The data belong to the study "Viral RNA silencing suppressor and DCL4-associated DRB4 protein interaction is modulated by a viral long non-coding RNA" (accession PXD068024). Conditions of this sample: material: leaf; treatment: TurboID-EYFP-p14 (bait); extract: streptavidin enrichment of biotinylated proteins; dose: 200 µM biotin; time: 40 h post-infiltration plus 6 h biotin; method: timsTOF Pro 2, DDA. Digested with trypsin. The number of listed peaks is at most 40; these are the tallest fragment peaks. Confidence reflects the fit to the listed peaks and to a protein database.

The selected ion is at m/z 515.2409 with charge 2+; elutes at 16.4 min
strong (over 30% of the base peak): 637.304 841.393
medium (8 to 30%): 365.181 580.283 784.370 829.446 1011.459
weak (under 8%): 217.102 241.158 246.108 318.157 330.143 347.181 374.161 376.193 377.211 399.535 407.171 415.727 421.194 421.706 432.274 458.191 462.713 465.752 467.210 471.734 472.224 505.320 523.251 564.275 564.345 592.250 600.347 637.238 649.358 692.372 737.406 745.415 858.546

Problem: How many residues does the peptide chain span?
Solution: Number of residues: 11.

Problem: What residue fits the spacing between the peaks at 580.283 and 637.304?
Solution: A difference of 57.021 is observed; it matches glycine (G), residue mass 57.021.

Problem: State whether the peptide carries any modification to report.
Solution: No.

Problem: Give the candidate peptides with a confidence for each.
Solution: STGFGGFGSGR
Estimated confidence: high, 99%

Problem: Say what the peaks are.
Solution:
  246.108 b3
  376.193 y4
  580.283 y6
  637.304 y7
  784.370 y8
  841.393 y9

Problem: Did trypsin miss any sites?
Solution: Missed sites: 0.

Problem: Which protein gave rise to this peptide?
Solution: DEAD-box ATP-dependent RNA helicase 53-like (LOC104221626, A0A1U7W9U7, Nicotiana sylvestris), residues 596 to 606; the same sequence is also encoded elsewhere (other genes: 1).

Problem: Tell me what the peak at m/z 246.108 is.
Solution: That peak, m/z 246.108, is b3: the first 3 residues (STG), charge 1+.